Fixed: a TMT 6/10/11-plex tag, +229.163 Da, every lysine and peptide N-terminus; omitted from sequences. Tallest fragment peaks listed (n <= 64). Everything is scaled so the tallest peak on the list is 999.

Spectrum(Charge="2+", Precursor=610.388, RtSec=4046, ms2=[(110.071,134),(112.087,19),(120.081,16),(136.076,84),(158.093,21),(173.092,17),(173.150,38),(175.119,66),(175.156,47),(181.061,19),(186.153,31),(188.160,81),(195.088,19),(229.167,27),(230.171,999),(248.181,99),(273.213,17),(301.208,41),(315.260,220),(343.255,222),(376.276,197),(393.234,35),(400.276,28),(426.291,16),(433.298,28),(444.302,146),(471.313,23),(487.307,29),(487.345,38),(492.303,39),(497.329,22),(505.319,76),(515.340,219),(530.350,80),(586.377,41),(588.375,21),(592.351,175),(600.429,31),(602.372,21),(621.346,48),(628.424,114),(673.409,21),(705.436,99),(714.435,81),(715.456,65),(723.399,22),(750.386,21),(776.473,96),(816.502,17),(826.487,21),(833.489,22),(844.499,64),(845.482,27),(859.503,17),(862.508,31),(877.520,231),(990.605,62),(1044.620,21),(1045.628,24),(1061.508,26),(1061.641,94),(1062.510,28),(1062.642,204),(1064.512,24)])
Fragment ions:
y1 +K	376.276
y2 +E	505.319
y3 +S	592.351
y4 +L	705.436
y5 +A	776.473
y6 +T	877.520
b1 +I	343.255
b2 +T	444.302
b3 +A	515.340
b4 +L	628.424
b5 +S	715.456
b6 +E	844.499
y2-H2O	487.307
y6-H2O	859.503
b2-H2O	426.291
b3-H2O	497.329
b6-H2O	826.487
a1	315.260
a3	487.345
a4	600.429
a6	816.502
int(TA)	173.092
whole tag	230.171
Leading candidate: ITALSEK 99%
Molecular formula: C49[13C]8H100N10[15N]2O16
Theoretical neutral mass: 1218.7589 Da

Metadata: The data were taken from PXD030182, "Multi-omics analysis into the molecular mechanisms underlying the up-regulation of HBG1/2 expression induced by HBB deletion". Sample from Homo sapiens. Sample conditions: strain: HUDEP2; material: cells; mixed conditions: wild type and HBB knockout. Proteolysis: trypsin. MS/MS on LTQ Orbitrap, fragmentation by HCD.